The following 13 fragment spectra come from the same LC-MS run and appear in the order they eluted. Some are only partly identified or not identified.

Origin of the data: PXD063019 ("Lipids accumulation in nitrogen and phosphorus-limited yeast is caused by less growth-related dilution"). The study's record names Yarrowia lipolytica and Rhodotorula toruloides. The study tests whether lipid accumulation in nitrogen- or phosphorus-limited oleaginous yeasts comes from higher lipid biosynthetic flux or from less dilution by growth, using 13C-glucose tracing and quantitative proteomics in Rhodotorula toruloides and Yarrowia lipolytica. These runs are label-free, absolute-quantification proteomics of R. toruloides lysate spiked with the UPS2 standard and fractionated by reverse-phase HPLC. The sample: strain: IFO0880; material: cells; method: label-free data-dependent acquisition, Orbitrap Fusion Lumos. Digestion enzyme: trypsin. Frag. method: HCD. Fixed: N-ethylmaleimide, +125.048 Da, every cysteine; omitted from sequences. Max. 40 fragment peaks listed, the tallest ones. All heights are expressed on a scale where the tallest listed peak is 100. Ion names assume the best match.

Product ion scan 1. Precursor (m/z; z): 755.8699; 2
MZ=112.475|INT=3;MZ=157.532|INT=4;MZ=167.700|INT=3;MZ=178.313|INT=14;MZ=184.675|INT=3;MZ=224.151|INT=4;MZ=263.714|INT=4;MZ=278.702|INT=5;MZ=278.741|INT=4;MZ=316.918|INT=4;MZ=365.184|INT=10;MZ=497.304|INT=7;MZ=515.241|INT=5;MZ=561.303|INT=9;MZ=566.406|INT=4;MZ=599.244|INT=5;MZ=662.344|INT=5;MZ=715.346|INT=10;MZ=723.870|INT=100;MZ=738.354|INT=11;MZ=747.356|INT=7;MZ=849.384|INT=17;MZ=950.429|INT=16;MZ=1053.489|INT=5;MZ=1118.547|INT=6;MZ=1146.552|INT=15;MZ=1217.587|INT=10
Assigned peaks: 365.18 y3 | 497.30 y5-CH4SO | 515.24 b9-H2O²⁺ | 561.30 y5 | 662.34 y6 | 723.87 p-CH4SO²⁺ | 747.36 p-NH3²⁺ | 849.38 b7 | 950.43 b8 | 1118.55 a10 | 1146.55 b10 | 1217.59 b11
Interpretation: RVYSNNDTPVAM[+15.9949]K
Assignment confidence: 90%
Mods: oxidation on M12
Chemical formula: C63H103N19O22S
Precursor neutral mass: 1509.725 Da
Order not fixed by the main ion series: R1-D7, P9-V10, M12-K13

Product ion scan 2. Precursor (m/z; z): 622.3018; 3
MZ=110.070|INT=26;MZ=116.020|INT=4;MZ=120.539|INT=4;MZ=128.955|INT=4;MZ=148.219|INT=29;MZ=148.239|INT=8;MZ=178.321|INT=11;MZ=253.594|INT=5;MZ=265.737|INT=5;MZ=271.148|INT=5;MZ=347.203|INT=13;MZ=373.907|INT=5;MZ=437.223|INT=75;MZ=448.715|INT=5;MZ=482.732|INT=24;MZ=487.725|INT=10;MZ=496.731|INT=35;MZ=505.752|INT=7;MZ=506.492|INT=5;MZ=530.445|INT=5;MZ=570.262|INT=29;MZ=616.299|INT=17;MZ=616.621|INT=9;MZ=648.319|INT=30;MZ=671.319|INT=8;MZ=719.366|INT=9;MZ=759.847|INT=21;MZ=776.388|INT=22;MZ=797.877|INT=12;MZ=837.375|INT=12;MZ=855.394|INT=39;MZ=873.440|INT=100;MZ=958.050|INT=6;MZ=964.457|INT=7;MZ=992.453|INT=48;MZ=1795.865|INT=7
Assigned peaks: 110.07 immonium H | 271.15 b2 | 347.20 y3 | 437.22 y9²⁺ | 487.73 b9-H2O²⁺ | 496.73 b9²⁺ | 505.75 y10²⁺ | 570.26 b5 | 616.30 p-H2O³⁺ | 616.62 p-NH3³⁺ | 648.32 y13²⁺ | 719.37 y7 | 759.85 b15²⁺ | 776.39 y8 | 797.88 y16²⁺ | 837.38 b8-H2O | 855.39 b8 | 873.44 y9 | 964.46 a9 | 992.45 b9
Interpretation: NRPSDTPSHPGGLSDTAR
Assignment confidence: 90%
Mods: none
Chemical formula: C75H121N27O29
Precursor neutral mass: 1863.884 Da
Order not fixed by the main ion series: N1-R2, P3-D5, T6-S8, G12-D15, T16-R18

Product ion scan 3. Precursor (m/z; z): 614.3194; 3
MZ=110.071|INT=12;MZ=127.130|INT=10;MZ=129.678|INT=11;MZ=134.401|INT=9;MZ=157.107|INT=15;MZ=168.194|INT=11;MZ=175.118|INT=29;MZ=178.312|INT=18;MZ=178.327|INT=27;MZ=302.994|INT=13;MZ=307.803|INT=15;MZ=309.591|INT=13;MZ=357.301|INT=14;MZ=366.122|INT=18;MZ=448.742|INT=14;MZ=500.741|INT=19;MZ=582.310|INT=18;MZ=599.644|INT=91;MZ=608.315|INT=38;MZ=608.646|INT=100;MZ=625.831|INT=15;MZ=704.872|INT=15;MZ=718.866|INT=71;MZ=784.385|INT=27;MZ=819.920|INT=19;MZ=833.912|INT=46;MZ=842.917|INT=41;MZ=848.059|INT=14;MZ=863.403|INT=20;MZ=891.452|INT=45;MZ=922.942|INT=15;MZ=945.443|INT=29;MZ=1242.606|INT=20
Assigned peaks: 157.11 y1-H2O | 175.12 y1 | 582.31 b5-NH3 | 608.32 p-H2O³⁺ | 608.65 p-NH3³⁺ | 625.83 b11²⁺ | 718.87 b13²⁺ | 784.39 b14²⁺ | 833.91 b15²⁺ | 842.92 y15²⁺ | 945.44 y8 | 1242.61 y11
Interpretation: RTGQRPVTPQEGEMVR
Assignment confidence: 90%
Mods: none
Chemical formula: C75H129N27O25S
Precursor neutral mass: 1839.936 Da
Order not fixed by the main ion series: T2-R5, P6-T8, P9-E11, G12-E13

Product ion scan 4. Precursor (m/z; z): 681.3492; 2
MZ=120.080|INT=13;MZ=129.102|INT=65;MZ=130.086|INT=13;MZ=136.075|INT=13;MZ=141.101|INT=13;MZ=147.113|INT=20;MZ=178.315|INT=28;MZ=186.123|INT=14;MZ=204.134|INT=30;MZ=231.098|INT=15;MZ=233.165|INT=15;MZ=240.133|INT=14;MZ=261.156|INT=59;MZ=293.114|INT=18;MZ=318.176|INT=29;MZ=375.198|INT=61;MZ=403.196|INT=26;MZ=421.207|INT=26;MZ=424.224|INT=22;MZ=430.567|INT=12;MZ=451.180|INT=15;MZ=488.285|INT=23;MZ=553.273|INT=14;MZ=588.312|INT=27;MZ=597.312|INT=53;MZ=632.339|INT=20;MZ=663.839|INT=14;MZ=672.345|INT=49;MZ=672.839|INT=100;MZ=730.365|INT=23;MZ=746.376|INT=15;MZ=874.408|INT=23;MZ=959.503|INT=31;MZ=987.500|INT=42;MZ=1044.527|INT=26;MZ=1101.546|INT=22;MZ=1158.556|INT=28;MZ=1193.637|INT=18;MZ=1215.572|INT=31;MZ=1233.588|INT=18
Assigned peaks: 129.10 y1-H2O | 130.09 y1-NH3 | 147.11 y1 | 186.12 y2-H2O | 204.13 y2 | 261.16 y3 | 318.18 y4 | 375.20 y5 | 488.29 y6 | 632.34 y8 | 672.35 p-H2O²⁺ | 672.84 p-NH3²⁺ | 730.37 b6 | 746.38 y9 | 874.41 b8 | 959.50 a9 | 987.50 b9 | 1044.53 b10 | 1101.55 b11 | 1158.56 b12 | 1215.57 b13
Interpretation: RVSSWNGSLGGGGK
Assignment confidence: 99%
Mods: none
Chemical formula: C57H92N20O19
Precursor neutral mass: 1360.684 Da
Order not fixed by the main ion series: R1-W5, G7-S8

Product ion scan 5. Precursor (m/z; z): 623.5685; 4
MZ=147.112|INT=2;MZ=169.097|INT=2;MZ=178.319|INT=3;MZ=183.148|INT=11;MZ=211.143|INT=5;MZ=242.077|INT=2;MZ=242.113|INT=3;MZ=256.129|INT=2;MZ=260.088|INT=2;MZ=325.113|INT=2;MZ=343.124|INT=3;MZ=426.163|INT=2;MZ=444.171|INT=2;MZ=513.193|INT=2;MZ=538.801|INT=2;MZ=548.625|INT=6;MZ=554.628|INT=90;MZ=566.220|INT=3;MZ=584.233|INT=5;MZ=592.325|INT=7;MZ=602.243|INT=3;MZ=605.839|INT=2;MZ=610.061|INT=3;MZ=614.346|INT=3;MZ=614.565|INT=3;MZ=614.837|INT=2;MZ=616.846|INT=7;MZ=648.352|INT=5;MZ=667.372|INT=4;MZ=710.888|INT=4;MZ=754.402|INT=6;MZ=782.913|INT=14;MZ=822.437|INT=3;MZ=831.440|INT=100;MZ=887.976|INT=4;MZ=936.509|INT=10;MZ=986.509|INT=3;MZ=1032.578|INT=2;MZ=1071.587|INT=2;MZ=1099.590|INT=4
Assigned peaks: 169.10 int. AP | 183.15 int. PL-CO | 211.14 int. PL | 242.08 b3-H2O | 242.11 int. PGS | 256.13 int. SAP | 260.09 b3 | 343.12 b4-H2O | 444.17 b5-H2O | 538.80 y9²⁺ | 554.63 y16³⁺ | 592.33 y17³⁺ | 602.24 b7-H2O | 616.85 y11²⁺ | 648.35 y19³⁺ | 667.37 y12²⁺ | 710.89 y13²⁺ | 754.40 y14²⁺ | 782.91 y15²⁺ | 822.44 y16-H2O²⁺ | 831.44 y16²⁺ | 887.98 y17²⁺ | 936.51 y18²⁺
Interpretation: GDSTTSAPLPGSSTGVHTALPRPER
Assignment confidence: 90%
Mods: none
Chemical formula: C104H171N33O38
Precursor neutral mass: 2490.245 Da
Order not fixed by the main ion series: G1-S3, T4-S6, G15-V16, H17-R25

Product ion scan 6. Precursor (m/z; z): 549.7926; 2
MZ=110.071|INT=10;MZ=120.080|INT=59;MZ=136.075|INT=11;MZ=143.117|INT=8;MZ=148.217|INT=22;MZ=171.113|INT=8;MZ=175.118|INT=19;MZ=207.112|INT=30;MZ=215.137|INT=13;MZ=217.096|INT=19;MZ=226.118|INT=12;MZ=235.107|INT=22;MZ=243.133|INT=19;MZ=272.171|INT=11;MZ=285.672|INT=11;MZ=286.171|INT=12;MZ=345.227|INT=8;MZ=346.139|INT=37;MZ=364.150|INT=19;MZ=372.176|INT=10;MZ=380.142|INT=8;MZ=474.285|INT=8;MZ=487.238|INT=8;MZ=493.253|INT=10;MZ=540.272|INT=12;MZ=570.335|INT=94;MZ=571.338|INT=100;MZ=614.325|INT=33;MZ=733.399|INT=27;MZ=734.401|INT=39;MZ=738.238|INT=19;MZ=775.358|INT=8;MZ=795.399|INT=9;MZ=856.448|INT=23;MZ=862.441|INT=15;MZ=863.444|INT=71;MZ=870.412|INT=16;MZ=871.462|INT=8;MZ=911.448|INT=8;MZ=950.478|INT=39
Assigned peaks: 175.12 y1 | 215.14 a2 | 243.13 b2 | 372.18 b3 | 493.25 y8²⁺ | 614.33 y5 | 856.45 y7
Interpretation: LEELPQVDR
Assignment confidence: 75%
Other candidates: another sequence or form, probability 25%
Precursor neutral mass: 1097.571 Da
Probable second peptide in the scan: FSEYPQLGR (2+, m/z 548.77): 235.11 b2 | 364.15 b3 | 570.34 y5 | 733.40 y6 | 862.44 y7

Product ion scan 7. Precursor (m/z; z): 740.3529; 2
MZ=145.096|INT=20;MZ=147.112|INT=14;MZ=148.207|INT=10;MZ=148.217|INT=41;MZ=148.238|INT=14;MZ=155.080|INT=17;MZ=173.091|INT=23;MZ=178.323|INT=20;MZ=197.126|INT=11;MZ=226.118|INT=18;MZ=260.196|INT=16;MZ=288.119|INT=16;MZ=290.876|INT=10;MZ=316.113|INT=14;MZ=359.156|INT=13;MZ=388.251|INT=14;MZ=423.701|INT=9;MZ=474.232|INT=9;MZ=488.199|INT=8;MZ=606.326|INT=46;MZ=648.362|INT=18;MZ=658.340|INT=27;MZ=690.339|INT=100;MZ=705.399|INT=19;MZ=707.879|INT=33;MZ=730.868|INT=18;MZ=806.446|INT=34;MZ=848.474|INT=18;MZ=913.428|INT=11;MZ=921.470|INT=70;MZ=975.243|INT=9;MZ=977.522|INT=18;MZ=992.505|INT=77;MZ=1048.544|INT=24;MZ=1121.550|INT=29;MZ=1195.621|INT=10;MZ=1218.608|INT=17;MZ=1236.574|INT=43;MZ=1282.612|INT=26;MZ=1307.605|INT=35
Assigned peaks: 145.10 a2 | 147.11 y1 | 155.08 b2-H2O | 173.09 b2 | 226.12 b3-H2O | 260.20 y2 | 288.12 int. TAD | 316.11 int. ADE | 359.16 b4 | 388.25 y3 | 488.20 b5 | 606.33 y5 | 705.40 y6 | 806.45 y7 | 921.47 y8 | 992.51 y9 | 1121.55 y10 | 1236.57 y11 | 1307.61 y12
Interpretation: ATADEADTVSMQLK
Assignment confidence: 99%
Mods: none
Chemical formula: C60H102N16O25S
Precursor neutral mass: 1478.691 Da
Order not fixed by the main ion series: A1-T2, S10-M11

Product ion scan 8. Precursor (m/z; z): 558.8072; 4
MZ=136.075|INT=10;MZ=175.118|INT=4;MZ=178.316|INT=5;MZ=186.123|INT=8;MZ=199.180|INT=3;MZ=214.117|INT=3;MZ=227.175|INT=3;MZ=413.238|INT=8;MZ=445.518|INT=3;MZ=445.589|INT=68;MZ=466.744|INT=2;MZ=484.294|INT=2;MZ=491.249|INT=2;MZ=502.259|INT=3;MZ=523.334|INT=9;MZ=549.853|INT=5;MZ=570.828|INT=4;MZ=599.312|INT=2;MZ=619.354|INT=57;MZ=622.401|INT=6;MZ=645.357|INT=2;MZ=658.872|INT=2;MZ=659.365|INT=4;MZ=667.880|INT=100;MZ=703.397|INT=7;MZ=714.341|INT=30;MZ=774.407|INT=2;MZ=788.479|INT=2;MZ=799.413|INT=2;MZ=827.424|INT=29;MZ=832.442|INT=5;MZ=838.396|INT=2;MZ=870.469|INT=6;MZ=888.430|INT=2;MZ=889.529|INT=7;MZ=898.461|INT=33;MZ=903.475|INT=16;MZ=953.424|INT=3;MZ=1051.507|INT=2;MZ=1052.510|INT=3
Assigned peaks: 175.12 y1 | 413.24 y11³⁺ | 445.59 y12³⁺ | 466.74 y17⁴⁺ | 570.83 y10²⁺ | 599.31 b5 | 619.35 y11²⁺ | 658.87 y12-H2O²⁺ | 659.37 y12-NH3²⁺ | 667.88 y12²⁺ | 703.40 y13²⁺ | 714.34 b6 | 827.42 b7 | 870.47 a8 | 898.46 b8
Interpretation: VRIDDDLAPPATQLRPEAVR
Assignment confidence: 90%
Mods: none
Chemical formula: C96H162N30O31
Precursor neutral mass: 2231.200 Da
Order not fixed by the main ion series: V1-I3, A11-V19

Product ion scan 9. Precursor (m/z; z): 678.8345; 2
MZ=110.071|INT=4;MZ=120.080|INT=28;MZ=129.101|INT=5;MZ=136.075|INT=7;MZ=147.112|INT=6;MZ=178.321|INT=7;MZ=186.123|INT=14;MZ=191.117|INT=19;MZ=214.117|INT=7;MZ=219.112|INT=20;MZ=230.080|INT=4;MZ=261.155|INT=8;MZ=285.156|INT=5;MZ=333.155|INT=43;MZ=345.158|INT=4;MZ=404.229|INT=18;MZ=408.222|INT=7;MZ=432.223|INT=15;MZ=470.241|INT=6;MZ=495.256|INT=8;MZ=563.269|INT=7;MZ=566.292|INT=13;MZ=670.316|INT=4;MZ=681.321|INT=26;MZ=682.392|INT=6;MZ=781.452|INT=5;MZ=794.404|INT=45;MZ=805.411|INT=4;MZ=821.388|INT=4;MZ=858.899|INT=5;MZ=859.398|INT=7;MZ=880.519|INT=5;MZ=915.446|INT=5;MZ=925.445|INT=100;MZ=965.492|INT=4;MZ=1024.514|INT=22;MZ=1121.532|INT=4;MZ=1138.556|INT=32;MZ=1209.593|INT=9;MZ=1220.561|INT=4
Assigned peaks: 120.08 immonium F | 129.10 y1-H2O | 147.11 y1 | 186.12 int. NV-CO | 191.12 a2 | 214.12 int. NV | 219.11 b2 | 261.16 y2 | 285.16 int. ANV | 333.16 b3 | 345.16 int. NVM | 404.23 a4 | 408.22 y3 | 432.22 b4 | 495.26 y4 | 563.27 b5 | 566.29 y5 | 670.32 p-NH3²⁺ | 681.32 y6 | 794.40 y7 | 925.45 y8 | 1024.51 y9 | 1121.53 y10-NH3 | 1138.56 y10 | 1209.59 y11
Interpretation: FANVMLDASFNK
Assignment confidence: 99%
Mods: none
Chemical formula: C61H93N15O18S
Precursor neutral mass: 1355.654 Da
Order not fixed by the main ion series: none

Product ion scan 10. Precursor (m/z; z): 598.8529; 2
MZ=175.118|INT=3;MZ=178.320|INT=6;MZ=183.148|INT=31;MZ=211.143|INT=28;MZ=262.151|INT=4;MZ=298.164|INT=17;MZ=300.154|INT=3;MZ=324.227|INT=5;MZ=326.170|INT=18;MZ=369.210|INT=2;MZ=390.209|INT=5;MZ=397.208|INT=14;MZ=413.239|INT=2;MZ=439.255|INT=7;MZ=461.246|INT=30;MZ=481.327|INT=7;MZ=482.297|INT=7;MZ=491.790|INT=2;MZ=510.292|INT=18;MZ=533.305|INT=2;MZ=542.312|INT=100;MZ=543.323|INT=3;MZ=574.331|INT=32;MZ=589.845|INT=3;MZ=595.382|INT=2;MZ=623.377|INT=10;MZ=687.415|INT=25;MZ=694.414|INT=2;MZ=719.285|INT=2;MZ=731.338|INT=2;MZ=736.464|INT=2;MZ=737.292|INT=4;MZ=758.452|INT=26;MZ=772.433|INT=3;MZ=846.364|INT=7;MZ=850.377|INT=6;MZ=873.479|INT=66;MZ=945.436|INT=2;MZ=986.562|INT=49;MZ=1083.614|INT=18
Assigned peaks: 175.12 y1 | 183.15 a2 | 211.14 b2 | 262.15 y2 | 300.15 int. LDA | 324.23 b3 | 326.17 int. PLD | 390.21 y3 | 397.21 int. PLDA | 413.24 int. LDAL | 439.26 b4 | 461.25 y4 | 482.30 a5 | 510.29 b5 | 533.31 y10-H2O²⁺ | 542.31 y10²⁺ | 574.33 y5 | 589.85 p-H2O²⁺ | 595.38 a6 | 623.38 b6 | 687.42 y6 | 736.46 b7 | 758.45 y7 | 873.48 y8 | 986.56 y9 | 1083.61 y10
Interpretation: IPLDALIAQSR
Assignment confidence: 99%
Mods: none
Chemical formula: C53H93N15O16
Precursor neutral mass: 1195.691 Da
Order not fixed by the main ion series: none

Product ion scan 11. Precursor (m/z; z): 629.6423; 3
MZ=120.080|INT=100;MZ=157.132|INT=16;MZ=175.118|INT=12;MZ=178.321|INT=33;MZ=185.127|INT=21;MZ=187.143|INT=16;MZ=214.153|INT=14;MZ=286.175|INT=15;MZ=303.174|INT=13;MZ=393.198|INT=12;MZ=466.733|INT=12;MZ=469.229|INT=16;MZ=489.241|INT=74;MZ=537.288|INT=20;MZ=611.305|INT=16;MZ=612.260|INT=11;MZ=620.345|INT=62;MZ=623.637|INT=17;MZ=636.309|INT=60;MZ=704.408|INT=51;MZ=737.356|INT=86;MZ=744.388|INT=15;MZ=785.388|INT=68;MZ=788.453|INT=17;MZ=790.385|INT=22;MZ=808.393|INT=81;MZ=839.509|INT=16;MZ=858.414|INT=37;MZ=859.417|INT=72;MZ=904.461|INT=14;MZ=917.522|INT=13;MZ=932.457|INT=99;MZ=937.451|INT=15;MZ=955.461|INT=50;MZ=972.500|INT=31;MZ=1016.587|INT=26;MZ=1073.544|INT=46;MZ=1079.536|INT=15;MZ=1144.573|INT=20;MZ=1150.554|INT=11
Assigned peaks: 120.08 immonium F | 175.12 y1 | 393.20 b8²⁺ | 466.73 b9²⁺ | 469.23 y8-H2O²⁺ | 489.24 y4 | 623.64 p-H2O³⁺ | 636.31 y5 | 737.36 y6 | 785.39 b8 | 790.39 y7-H2O | 808.39 y7 | 904.46 a9 | 932.46 b9 | 937.45 y8-H2O | 955.46 y8 | 1150.55 b11
Interpretation: ERNGTVGAFFATFGQER
Assignment confidence: 90%
Mods: none
Chemical formula: C83H123N25O26
Precursor neutral mass: 1885.905 Da
Order not fixed by the main ion series: E1-A8, G14-E16

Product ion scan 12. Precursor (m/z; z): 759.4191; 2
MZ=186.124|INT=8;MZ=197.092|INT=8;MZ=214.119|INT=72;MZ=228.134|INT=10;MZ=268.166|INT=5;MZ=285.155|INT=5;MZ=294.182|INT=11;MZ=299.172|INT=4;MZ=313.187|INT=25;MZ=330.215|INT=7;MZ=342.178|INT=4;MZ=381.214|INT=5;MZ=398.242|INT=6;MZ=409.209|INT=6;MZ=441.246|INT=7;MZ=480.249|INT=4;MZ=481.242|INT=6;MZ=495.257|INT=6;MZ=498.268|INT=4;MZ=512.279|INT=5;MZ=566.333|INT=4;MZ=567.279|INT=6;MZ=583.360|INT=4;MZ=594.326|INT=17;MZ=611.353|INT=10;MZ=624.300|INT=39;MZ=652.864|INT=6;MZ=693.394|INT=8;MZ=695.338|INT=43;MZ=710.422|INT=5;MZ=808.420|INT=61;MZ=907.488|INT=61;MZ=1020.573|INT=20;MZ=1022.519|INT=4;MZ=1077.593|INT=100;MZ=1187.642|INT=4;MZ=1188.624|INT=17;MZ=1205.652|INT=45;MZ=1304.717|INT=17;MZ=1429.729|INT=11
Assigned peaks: 186.12 a2 | 197.09 b2-NH3 | 214.12 b2 | 228.13 int. VQ | 285.16 int. VQG | 294.18 y2 | 299.17 int. QGL | 313.19 b3 | 342.18 int. NVQ | 398.24 int. VQGL | 409.21 y3 | 441.25 b4 | 480.25 y4 | 481.24 b5-NH3 | 498.27 b5 | 567.28 y5 | 583.36 a6 | 594.33 b6-NH3 | 611.35 b6 | 624.30 y6 | 652.86 y13²⁺ | 693.39 b7-NH3 | 695.34 y7 | 710.42 b7 | 808.42 y8 | 907.49 y9 | 1020.57 y10 | 1077.59 y11 | 1187.64 y12-H2O | 1188.62 y12-NH3 | 1205.65 y12 | 1304.72 y13
Interpretation: VNVQGLVLAGSADFK
Assignment confidence: 99%
Mods: none
Chemical formula: C68H112N18O21
Precursor neutral mass: 1516.824 Da
Order not fixed by the main ion series: V1-N2, F14-K15

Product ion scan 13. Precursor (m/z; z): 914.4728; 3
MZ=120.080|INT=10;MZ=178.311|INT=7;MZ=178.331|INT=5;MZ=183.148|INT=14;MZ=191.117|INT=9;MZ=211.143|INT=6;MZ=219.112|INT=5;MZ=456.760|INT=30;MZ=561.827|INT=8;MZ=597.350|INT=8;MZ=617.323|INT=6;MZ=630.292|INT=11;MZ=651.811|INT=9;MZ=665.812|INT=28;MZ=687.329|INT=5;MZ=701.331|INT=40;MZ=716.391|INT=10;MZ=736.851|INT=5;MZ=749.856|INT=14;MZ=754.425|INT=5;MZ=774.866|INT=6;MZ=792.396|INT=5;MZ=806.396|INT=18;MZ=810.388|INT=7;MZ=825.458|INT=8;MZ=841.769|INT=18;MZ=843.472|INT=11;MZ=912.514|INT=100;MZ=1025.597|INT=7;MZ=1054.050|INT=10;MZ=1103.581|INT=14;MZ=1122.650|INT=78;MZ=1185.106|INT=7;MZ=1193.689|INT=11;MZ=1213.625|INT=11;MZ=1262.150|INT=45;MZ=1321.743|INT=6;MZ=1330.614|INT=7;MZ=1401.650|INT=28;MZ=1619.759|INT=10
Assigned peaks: 120.08 immonium F | 183.15 int. PI-CO | 191.12 a2 | 211.14 int. PI | 219.11 b2 | 456.76 y8²⁺ | 561.83 y10²⁺ | 597.35 y11²⁺ | 617.32 y5 | 716.39 y6 | 774.87 b15²⁺ | 810.39 b16²⁺ | 841.77 y24³⁺ | 912.51 y8 | 1025.60 y9 | 1054.05 y20²⁺ | 1103.58 y21²⁺ | 1122.65 y10 | 1185.11 y22²⁺ | 1193.69 y11 | 1213.63 y23²⁺ | 1262.15 y24²⁺ | 1321.74 y13 | 1619.76 b16
Interpretation: FAPGYVNLNHGSYGAAPIPVVEALER
Assignment confidence: 90%
Mods: none
Chemical formula: C126H189N33O36
Precursor neutral mass: 2740.397 Da
Order not fixed by the main ion series: F1-A2, N7-Y13, G14-A15, P19-V20, E22-R26